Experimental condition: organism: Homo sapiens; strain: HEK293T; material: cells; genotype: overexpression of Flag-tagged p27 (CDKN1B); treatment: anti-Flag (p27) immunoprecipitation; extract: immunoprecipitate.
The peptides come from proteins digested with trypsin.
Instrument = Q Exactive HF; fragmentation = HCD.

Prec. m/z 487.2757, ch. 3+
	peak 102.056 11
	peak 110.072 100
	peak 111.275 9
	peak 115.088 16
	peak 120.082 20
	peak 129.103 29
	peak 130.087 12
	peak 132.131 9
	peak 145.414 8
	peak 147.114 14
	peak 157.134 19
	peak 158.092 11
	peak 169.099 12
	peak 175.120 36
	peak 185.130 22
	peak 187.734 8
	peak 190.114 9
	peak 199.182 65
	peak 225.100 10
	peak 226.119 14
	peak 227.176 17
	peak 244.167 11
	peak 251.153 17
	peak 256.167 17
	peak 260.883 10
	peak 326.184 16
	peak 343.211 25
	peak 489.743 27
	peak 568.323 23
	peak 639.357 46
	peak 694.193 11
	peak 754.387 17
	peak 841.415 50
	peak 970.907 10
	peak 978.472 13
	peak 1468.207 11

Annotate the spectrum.
110.072 (Imm-H) | 157.134 (LA-CO internal) | 158.092 (y1-NH3) | 169.099 (AP internal) | 175.120 (y1) | 185.130 (LA internal) | 199.182 (a2) | 225.100 (HS internal) | 226.119 (PQ internal) | 227.176 (b2) | 251.153 (LH internal) | 256.167 (LAA internal) | 326.184 (y3-NH3) | 343.211 (y3) | 489.743 (y9^2) | 568.323 (y5) | 639.357 (y6) | 754.387 (y7) | 841.415 (y8) | 978.472 (y9)

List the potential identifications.
LLAALHSDAPQAPR
Probability: 90%

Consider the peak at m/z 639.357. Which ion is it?
What appears at m/z 639.357 is y6, namely the last 6 residues (APQAPR), charge 1+.

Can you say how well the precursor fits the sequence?
Theoretical m/z = 487.2720, thus error = +7.5 ppm.

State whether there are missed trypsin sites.
The peptide contains none.

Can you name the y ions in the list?
y1, y3, y5, y6, y7, y8 and y9.